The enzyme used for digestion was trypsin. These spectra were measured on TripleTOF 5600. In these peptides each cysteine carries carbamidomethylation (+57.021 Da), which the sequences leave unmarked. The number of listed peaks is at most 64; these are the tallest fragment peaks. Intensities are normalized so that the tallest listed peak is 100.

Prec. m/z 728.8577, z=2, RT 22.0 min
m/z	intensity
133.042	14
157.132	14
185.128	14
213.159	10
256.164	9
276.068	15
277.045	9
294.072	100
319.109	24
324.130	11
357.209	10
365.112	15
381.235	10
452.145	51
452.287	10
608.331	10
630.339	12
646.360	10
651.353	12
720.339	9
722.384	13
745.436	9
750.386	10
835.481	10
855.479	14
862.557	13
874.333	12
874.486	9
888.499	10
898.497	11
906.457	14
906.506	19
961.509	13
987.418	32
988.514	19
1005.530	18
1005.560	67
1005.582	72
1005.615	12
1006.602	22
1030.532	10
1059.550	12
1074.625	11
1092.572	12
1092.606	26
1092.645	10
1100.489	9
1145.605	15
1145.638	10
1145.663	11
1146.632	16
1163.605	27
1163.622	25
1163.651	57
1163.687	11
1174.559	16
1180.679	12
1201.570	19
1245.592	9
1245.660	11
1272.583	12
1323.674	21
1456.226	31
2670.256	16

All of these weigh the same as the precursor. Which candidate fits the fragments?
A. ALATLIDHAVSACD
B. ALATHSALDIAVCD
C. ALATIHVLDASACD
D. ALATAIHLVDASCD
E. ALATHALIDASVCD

A - ALATLIDHAVSACD. Matching the b and y ions to the spectrum gives 17 for A, 9 for B, 14 for C, 11 for D and 10 for E.

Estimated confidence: very high
Fragment assignments: 294.07 y2, 365.11 y3, 452.15 y4, 874.33 y8, 987.42 y9, 1100.49 y10, 1201.57 y11, 1272.58 y12, 185.13 b2, 256.16 b3, 357.21 b4, 835.48 b8, 906.51 b9, 1005.58 b10, 1092.61 b11, 1163.65 b12, 1323.67 b13, 276.07 y2-18, 452.29 b5-18, 888.50 b9-18, 1145.64 b12-18, 157.13 a2, 720.34 parent-17(2+), 319.11 internal SAC, 324.13 internal DHA, 133.04 imm. C(cam), 1006.60 b10 M+1